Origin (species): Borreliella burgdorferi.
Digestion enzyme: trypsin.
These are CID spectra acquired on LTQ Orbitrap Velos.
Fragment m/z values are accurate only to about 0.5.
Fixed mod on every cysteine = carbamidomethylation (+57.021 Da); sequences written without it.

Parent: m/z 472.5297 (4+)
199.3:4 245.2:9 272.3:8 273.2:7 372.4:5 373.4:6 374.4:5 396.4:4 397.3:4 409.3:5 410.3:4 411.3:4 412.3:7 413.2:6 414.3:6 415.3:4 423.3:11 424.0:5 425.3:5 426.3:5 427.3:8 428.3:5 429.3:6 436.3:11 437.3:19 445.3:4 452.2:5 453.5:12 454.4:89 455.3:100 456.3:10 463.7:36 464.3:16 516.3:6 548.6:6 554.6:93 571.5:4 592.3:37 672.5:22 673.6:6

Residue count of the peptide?
The peptide has 16 residues.

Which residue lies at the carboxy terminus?
The residue is arginine (R).

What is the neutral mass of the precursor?
A neutral mass of 1886.090 Da follows from (m/z − 1.00728) × 4.

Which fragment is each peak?
199.3 a2; 423.3 b7++; 437.3 b4-H2O; 455.3 b4; 456.3 b4 13C; 516.3 y4; 554.6 y14+++; 592.3 y15+++

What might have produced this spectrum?
IIDIDKFGKIDLEIVR [0.95]

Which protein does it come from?
Polyribonucleotide nucleotidyltransferase (pnp, O51745), residues 697 to 712.

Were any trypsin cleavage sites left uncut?
Yes, 2; the enzyme did not cut after K6 and K9.